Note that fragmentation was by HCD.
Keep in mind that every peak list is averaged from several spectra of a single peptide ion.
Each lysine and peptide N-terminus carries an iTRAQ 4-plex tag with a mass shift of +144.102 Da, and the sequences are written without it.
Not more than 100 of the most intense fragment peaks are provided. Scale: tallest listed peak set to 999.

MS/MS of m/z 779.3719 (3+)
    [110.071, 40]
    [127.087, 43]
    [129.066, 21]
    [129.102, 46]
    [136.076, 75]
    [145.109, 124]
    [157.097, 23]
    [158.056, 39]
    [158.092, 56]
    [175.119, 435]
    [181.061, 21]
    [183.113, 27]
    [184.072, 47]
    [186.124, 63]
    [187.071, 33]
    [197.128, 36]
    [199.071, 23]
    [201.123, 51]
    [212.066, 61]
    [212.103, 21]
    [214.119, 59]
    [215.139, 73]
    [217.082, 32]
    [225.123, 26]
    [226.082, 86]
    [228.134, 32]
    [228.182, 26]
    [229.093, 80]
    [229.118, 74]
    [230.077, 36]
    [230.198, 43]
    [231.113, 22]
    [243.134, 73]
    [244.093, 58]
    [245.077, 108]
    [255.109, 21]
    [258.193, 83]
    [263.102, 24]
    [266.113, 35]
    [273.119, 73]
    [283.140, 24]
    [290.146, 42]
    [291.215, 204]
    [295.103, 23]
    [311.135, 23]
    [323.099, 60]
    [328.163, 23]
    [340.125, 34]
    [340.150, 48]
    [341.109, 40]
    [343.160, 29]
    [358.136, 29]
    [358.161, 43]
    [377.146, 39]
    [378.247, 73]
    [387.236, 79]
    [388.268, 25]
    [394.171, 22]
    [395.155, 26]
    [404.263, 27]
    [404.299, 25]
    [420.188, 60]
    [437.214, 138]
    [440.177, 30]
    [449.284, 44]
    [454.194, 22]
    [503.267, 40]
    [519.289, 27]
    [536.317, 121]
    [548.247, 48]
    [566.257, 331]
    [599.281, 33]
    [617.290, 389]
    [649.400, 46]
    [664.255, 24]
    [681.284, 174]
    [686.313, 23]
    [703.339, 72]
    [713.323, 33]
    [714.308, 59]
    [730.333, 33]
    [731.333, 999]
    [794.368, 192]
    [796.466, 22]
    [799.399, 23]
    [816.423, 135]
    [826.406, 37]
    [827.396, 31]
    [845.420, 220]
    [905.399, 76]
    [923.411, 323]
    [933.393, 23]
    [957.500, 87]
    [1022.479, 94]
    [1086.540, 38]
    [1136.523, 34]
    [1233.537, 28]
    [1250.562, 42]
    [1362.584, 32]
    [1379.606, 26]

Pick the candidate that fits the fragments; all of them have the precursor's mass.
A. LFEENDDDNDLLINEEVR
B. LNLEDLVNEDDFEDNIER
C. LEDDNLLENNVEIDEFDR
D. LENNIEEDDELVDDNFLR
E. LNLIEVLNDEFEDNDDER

C, which is LEDDNLLENNVEIDEFDR. For the b and y ions, the match counts are 2 for A, 2 for B, 17 for C, 3 for D and 2 for E.

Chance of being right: 0.99
Ion assignments:
- whole tag, 145.109
- y1-NH3, 158.092
- y1, 175.119
- int(NV-CO), 186.124
- int(VE-CO), 201.123
- int(NV), 214.119
- int(LE-CO), 215.139
- int(ED-CO), 217.082
- int(LE-H2O), 225.123
- int(EN-H2O), 226.082
- int(NL), 228.134
- int(NN), 229.093
- int(VE), 229.118
- int(DN), 230.077
- a1, 230.198
- int(LE), 243.134
- int(EN), 244.093
- int(ED), 245.077
- b1, 258.193
- int(FD), 263.102
- y2-NH3, 273.119
- y2, 290.146
- int(NNV), 328.163
- int(ENN-H2O), 340.125
- int(EID-H2O), 340.150
- int(DNL), 343.160
- int(ENN), 358.136
- int(EID), 358.161
- b2, 387.236
- y3-NH3, 420.188
- y3, 437.214
- y4-H2O, 548.247
- y4, 566.257
- b4-H2O, 599.281
- b4, 617.290
- y5-NH3, 664.255
- y5, 681.284
- a5, 703.339
- b5-H2O, 713.323
- b5-NH3, 714.308
- b5, 731.333
- y6, 794.368
- b6-H2O, 826.406
- b6-NH3, 827.396
- y7-H2O, 905.399
- y7, 923.411
- b7, 957.500
- y8, 1022.479
- b8, 1086.540
- y9, 1136.523
- y10-NH3, 1233.537
- y10, 1250.562
- y11-NH3, 1362.584
- y11, 1379.606